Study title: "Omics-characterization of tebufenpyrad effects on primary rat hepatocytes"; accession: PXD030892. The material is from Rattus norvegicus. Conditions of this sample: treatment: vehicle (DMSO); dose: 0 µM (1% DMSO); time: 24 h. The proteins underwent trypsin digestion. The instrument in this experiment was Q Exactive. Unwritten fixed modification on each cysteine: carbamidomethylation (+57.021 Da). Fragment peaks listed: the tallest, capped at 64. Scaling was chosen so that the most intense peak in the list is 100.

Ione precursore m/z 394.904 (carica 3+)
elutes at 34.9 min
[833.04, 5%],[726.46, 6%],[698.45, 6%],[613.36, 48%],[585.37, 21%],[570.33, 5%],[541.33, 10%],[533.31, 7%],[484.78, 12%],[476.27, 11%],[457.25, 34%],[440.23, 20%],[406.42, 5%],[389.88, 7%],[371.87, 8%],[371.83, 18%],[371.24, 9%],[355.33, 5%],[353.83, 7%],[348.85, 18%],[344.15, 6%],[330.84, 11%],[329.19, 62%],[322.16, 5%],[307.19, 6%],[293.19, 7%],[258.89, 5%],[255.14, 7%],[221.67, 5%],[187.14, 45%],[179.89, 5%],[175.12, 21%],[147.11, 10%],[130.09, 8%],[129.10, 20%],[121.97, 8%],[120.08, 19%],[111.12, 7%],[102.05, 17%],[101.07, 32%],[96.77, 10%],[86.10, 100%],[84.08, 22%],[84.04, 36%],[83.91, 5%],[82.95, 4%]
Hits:
- TIRLELQGPR, 99%
Modifications: none
Formula: C51H91N17O15
Intensity explained: 67%
Bonds covered: 7 of 9
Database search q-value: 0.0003
Neutral mass: 1181.690 Da
Stretches of unproven order: L4-E5, G8-P9
Assignments: y1 (175.12), y3 (329.19), y4 (457.25), y5 (570.33), y8(2+) (484.78), y9(2+) (541.33), b3 (371.24), b5 (613.36), b5(2+) (307.19), b6 (726.46), y2-NH3 (255.14), y4-NH3 (440.23), y8-NH3(2+) (476.27), a2 (187.14), a5 (585.37), immonium E-H2O (84.04), immonium L/I (86.10), immonium Q (101.07), immonium E (102.05)